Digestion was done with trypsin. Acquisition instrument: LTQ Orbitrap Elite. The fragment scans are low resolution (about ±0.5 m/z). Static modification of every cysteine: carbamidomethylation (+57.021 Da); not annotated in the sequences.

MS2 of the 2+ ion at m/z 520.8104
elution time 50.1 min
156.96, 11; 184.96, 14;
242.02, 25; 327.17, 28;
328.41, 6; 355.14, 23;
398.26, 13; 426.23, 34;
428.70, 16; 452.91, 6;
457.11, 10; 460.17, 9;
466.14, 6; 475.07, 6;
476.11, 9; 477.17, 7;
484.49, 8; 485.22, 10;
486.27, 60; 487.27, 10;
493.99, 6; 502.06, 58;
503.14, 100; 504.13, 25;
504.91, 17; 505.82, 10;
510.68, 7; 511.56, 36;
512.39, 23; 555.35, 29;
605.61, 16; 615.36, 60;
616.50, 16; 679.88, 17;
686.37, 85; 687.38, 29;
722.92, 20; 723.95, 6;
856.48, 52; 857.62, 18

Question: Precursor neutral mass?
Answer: Computed: 1039.606 Da. Method: (m/z − 1.00728) × 2.

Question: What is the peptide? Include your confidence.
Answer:
#1 ALGLAEPLTR	99%

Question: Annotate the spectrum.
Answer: 156.96 = a2 or y1-18, 184.96 = b2, 242.02 = b3, 327.17 = a4, 355.14 = b4, 398.26 = a5, 426.23 = b5, 428.70 = y8^2, 485.22 = y9^2, 486.27 = y4, 487.27 = y4 iso1, 511.56 = precursor-18^2, 555.35 = b6, 615.36 = y5, 616.50 = y5 iso1, 686.37 = y6, 687.38 = y6 iso1, 856.48 = y8, 857.62 = y8 iso1

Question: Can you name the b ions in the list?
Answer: b2, b3, b4, b5 and b6.

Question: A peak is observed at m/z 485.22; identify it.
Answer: The peak at m/z 485.22 comes from y9^2, that is, the last 9 residues (LGLAEPLTR), charge 2+.